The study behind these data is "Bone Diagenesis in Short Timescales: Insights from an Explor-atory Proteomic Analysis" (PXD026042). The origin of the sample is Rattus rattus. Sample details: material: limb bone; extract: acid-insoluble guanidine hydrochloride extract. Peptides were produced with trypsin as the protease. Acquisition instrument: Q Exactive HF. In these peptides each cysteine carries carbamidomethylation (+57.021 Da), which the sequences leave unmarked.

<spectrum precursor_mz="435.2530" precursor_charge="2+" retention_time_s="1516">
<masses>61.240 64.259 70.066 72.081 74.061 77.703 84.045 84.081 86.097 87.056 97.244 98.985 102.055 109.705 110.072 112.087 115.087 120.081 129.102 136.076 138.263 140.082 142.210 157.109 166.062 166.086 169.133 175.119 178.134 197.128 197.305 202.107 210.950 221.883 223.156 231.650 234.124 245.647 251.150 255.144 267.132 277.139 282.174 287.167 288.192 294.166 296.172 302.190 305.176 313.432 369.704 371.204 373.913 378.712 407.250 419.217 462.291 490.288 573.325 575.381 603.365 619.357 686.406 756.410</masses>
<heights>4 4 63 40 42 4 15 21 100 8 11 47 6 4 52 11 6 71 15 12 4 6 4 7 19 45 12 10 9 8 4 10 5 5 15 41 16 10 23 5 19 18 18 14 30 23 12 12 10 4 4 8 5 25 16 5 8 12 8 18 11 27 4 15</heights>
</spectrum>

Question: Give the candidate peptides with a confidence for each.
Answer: LHRPVTF 0.90

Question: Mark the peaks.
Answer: 86.097 = imm(L/I) | 120.081 = imm(F) | 70.066 = imm(P) | 110.072 = imm(H) | 166.086 = y1 | 74.061 = imm(T) | 72.081 = imm(V) | 619.357 = y5 | 378.712 = y6²⁺ | 294.166 = HR internal | 251.150 = b2 | 267.132 = y2 | 575.381 = a5 | 407.250 = b3 | 756.410 = y6 | 223.156 = a2 | 490.288 = HRPV internal | 302.190 = b5²⁺ | 169.133 = PV-CO internal | 112.087 = imm(R-NH3) | 603.365 = b5 | 197.128 = PV internal | 369.704 = y6-H2O²⁺ | 686.406 = b6-H2O

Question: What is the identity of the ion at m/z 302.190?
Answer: The m/z 302.190 peak is b5²⁺, meaning the first 5 residues (LHRPV), charge 2+.

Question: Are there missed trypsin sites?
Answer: Missed sites: 0.